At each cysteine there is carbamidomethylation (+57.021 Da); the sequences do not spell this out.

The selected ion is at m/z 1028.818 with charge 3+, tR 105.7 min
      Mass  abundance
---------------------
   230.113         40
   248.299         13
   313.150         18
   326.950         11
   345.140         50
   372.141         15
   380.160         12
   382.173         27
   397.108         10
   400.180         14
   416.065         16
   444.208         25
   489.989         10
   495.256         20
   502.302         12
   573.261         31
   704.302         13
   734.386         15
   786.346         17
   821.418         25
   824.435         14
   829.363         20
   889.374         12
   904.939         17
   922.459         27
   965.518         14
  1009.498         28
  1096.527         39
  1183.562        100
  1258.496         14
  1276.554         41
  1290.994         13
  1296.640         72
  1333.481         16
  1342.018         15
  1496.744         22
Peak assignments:
y4 502.302
y6 +TM 734.386
y7 +S 821.418
y8 +T 922.459
y9 +S 1009.498
y10 +S 1096.527
y11 +S 1183.562
y12 +I 1296.640
y14 +SI 1496.744
y17(2+) +PSQ 904.939
b2 +TQ 230.113
b3 +D 345.140
b4 +V 444.208
b5 +E 573.261
b6 +M 704.302
b11 1276.554
b14-NH3(2+) 786.346
b15-H2O(2+) 829.363
int. NTP 313.150
int. NTPS 400.180
Top hit: TQDVEMKDNNTPSQSIISSSTSTMQNLK
Confidence in the match: 0.99
Mods: none
Chemical formula: C124H210N36O51S2
Calculated mass: 3083.4387 Da
Explained intensity: 73%
Bond coverage: 15 of 27
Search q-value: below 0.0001
Measured neutral mass: 3083.432 Da
Residues whose order the peaks leave open: T1-Q2, K7-T11, P12-Q14, S15-I16, T23-M24, Q25-K28

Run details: The sample was obtained from Arabidopsis thaliana. Sample details: material: seedlings, GFP immunoprecipitate. Cleavage enzyme: trypsin. The spectra were recorded on Q Exactive Plus.